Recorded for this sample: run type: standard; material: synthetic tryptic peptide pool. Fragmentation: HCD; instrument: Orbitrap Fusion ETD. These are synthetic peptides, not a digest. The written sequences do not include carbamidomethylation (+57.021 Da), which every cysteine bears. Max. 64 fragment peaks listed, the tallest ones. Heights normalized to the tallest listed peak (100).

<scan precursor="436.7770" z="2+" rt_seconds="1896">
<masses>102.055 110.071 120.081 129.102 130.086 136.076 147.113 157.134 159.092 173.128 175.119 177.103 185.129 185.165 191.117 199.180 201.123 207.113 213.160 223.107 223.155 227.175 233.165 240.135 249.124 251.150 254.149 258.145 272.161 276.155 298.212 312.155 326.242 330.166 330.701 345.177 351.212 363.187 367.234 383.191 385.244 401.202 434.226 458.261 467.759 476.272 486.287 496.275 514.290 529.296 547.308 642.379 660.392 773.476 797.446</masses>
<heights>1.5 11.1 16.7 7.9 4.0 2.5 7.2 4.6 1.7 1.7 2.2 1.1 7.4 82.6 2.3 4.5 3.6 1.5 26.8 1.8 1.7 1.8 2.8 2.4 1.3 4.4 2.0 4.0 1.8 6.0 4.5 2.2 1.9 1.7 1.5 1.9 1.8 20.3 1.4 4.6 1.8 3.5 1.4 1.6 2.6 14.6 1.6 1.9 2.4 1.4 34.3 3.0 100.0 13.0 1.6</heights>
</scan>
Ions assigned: 147.11 -> y1+ | 276.16 -> y2+ | 363.19 -> y3+ | 476.27 -> y4+ | 547.31 -> y5+ | 660.39 -> y6+ | 330.70 -> y6++ | 773.48 -> y7+ | 213.16 -> b2+ | 326.24 -> b3+ | 129.10 -> y1-H2O+ | 130.09 -> y1-NH3+ | 258.15 -> y2-H2O+ | 345.18 -> y3-H2O+ | 458.26 -> y4-H2O+ | 529.30 -> y5-H2O+ | 642.38 -> y6-H2O+ | 185.17 -> a2+ | 157.13 -> int(IA-CO) | 173.13 -> int(LS-CO) | 185.13 -> int(IA) | 199.18 -> int(II-CO) | 201.12 -> int(LS) | 227.18 -> int(II) | 254.15 -> int(ALS-H2O) | 272.16 -> int(ALS) | 298.21 -> int(IIA) | 312.16 -> int(LSE-H2O) | 330.17 -> int(LSE) | 385.24 -> int(IALS) | 401.20 -> int(ALSE) | 102.06 -> imm(E)
Candidate peptides:
1. VIIALSEK	99%
Molecular formula: C40H73N9O12
Calculated monoisotopic mass: 871.5379 Da
Mass error: +1.8 ppm
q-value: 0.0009
Neutral mass: 871.539 Da
Termini: one end was not made by the enzyme
Order not shown by the fragments: none